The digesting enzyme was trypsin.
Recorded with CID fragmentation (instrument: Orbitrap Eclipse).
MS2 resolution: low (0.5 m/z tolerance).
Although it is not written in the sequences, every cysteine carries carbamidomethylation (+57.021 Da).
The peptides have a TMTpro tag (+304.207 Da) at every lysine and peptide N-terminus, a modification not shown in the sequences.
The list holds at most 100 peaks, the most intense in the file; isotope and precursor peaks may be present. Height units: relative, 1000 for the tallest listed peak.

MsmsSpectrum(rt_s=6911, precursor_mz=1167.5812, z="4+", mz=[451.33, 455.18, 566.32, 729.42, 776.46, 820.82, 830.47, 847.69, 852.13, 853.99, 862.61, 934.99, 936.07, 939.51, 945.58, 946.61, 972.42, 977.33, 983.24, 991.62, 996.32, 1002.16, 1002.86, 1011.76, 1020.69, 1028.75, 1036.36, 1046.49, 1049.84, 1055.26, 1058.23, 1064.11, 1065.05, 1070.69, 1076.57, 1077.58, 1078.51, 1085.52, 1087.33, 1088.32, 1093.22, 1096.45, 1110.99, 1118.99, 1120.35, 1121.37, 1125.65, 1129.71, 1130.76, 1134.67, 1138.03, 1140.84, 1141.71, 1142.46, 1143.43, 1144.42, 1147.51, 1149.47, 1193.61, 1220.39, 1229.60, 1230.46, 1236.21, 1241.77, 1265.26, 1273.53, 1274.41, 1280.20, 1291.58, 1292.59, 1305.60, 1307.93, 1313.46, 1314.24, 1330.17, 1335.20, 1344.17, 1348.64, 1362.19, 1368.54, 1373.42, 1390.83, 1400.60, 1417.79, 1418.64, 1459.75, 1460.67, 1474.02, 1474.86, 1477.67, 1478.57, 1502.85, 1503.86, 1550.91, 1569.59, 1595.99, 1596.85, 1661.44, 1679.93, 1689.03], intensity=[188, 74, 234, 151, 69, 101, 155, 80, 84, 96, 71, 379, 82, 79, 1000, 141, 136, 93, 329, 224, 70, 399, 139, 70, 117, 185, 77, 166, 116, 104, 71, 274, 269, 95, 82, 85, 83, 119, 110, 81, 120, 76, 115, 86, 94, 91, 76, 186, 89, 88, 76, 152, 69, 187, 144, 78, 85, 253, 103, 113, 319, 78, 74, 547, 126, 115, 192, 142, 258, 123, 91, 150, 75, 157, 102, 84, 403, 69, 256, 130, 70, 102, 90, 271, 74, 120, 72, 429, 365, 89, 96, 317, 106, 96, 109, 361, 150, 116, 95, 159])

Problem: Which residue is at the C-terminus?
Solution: Lysine, symbol K.

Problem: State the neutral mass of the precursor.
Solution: First m/z − 1.00728, then × 4: 4666.296 Da.

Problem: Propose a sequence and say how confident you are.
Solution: DGKPFDEQDEVLM(ox)ESLTQFLGWSVMNTDTYDK
How sure: near certain, 99%

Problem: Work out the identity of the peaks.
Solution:
945.58 → y5
1474.02 → b20^2+
934.99 → b11^2+
1595.99 → b22^2+
1229.60 → b16^2+
1502.85 → b21^2+
1417.79 → b19^2+
1291.58 → y8
566.32 → y2
991.62 → b12^2+
451.33 → y1
1129.71 → b14^2+
1046.49 → y6
1689.03 → b24^2+
830.47 → y4
729.42 → y3
1280.20 → b17^2+
946.61 → y5 isotope
1292.59 → y8 isotope
1273.53 → y8-H2O
1478.57 → y10 isotope
1679.93 → b24-H2O^2+
1477.67 → y10
1125.65 → a5
1096.45 → y16-H2O^2+
455.18 → b3^2+

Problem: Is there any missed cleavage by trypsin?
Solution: No, none.